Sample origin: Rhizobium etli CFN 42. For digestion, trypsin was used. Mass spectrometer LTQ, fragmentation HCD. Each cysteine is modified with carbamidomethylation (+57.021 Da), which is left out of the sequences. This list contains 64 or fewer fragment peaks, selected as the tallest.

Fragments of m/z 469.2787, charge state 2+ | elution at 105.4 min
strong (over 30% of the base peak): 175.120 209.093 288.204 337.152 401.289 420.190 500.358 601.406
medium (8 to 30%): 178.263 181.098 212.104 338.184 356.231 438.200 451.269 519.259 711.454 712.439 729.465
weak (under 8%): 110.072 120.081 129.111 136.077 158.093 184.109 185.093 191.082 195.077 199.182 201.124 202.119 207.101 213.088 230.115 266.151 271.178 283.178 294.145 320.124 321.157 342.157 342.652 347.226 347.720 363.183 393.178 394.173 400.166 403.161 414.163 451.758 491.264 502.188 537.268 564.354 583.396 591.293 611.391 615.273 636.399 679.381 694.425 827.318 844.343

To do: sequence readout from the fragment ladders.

Precursor: m/z 469.2787; charge: 2+; neutral mass: 936.543 Da.

y series read C-terminus first; origin at water plus a proton (19.018):
y1 175.120: +156.102 = R
y2 288.204: +113.084 = L/I
y3 401.289: +113.085 = L/I
y4 500.358: +99.069 = V
y5 601.406: +101.048 = T
y6 729.465: +128.059 = Q
Final y -> MH+: 208.09 = a mass that would fit A + H

b series, read from the N-terminus, beginning at a proton (1.007):
b2 209.093: +208.086 = a mass that would fit A + H
b3 337.152: +128.059 = Q
b4 438.200: +101.048 = T
b5 537.268: +99.068 = V
From the last b ion to the whole peptide (MH+, less water): 382.27 = a gap (residues unknown)

Together the steps give <208.086>QTVLLR, with each open stretch written as its mass. L is written for L/I.

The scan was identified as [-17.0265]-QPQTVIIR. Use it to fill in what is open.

[-17.0265]-QP weighs 208.085, for the gap of 208.086.
Whole peptide: calculated 936.539 Da, measured 936.543.

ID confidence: 99%
Matched peaks: y1-NH3 at 158.093, y1 at 175.120, a2 at 181.098, b2-H2O at 191.082, internal TV at 201.124, internal QT-CO at 202.119, b2 at 209.093, internal QT-H2O at 212.104, internal QT at 230.115, y2-NH3 at 271.178, y2 at 288.204, b3-NH3 at 320.124, b3 at 337.152, y6-H2O^2 at 356.231, y3 at 401.289, b4-H2O at 420.190, b4 at 438.200, y4 at 500.358, b5-H2O at 519.259, b5 at 537.268, y5-H2O at 583.396, y5 at 601.406, y6-H2O at 711.454, y6-NH3 at 712.439, y6 at 729.465